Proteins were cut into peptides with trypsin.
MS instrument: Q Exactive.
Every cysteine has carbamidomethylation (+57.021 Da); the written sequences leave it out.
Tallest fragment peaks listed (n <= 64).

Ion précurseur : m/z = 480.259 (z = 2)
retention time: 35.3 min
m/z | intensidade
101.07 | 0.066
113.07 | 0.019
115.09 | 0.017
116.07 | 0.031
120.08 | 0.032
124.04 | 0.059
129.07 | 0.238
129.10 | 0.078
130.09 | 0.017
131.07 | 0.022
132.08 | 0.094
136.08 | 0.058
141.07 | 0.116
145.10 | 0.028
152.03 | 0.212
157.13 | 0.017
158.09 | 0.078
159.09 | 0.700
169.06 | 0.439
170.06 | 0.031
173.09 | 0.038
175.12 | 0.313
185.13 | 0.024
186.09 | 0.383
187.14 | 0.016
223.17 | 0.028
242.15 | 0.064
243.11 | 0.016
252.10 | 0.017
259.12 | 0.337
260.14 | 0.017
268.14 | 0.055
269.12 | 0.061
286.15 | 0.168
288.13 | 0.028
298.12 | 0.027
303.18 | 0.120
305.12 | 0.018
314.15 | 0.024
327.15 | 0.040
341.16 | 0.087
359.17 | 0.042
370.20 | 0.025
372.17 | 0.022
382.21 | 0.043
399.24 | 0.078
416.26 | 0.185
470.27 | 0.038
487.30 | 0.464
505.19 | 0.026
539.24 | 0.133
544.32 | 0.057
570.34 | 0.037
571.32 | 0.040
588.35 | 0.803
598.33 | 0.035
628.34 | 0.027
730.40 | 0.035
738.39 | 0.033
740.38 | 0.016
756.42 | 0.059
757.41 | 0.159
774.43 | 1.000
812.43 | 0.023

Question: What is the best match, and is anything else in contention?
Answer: GQWTALQR, confident

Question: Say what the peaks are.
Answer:
| m/z | ion |
|---|---|
| 101.07 | immonium Q |
| 145.10 | int. TA-CO |
| 157.13 | int. AL-CO |
| 158.09 | a2 |
| 159.09 | immonium W |
| 169.06 | b2-NH3 |
| 173.09 | int. TA |
| 175.12 | y1 |
| 185.13 | int. AL |
| 186.09 | b2 |
| 242.15 | int. LQ |
| 260.14 | int. WT-CO |
| 286.15 | y2-NH3 |
| 288.13 | int. WT |
| 303.18 | y2 |
| 341.16 | int. WTA-H2O |
| 359.17 | int. WTA |
| 372.17 | b3 |
| 399.24 | y3-NH3 |
| 416.26 | y3 |
| 470.27 | y4-NH3 |
| 487.30 | y4 |
| 570.34 | y5-H2O |
| 571.32 | y5-NH3 |
| 588.35 | y5 |
| 756.42 | y6-H2O |
| 757.41 | y6-NH3 |
| 774.43 | y6 |

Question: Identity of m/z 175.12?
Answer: The signal at m/z 175.12 is annotated y1: the last residue (R), charge 1+.